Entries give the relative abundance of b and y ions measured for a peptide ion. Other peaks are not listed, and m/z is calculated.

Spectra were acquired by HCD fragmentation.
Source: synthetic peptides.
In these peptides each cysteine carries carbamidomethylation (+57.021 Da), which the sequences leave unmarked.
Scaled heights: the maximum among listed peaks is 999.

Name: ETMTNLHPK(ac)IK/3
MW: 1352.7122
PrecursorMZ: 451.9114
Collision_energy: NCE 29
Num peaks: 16
147.113 170 y1
231.098 60 b2
260.197 50 y2
264.181 60 y4++
332.711 140 y5++
389.253 90 y6++
430.302 80 y3
446.274 270 y7++
496.798 819 y8++
527.355 999 y4
562.318 280 y9++
612.842 20 y10++
664.414 290 y5
777.498 90 y6
891.541 80 y7
992.589 50 y8

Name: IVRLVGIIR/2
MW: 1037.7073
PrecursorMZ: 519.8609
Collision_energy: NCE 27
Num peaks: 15
175.119 999 y1
213.160 140 b2
288.203 50 y2
369.261 240 b3
376.263 60 b7++
413.785 90 y7++
432.805 40 b8++
458.309 180 y4
463.319 60 y8++
557.377 210 y5
581.413 70 b5
638.435 90 b6
670.461 380 y6
751.519 470 b7
864.603 749 b8

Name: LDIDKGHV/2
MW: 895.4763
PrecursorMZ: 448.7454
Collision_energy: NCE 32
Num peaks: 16
118.086 100 y1
229.118 729 b2
255.145 480 y2
278.148 30 y5++
312.167 529 y3
334.690 420 y6++
342.202 20 b3
390.206 90 b7++
392.203 519 y7++
440.262 629 y4
457.229 50 b4
555.289 999 y5
642.346 30 b6
668.373 689 y6
779.405 80 b7
783.400 839 y7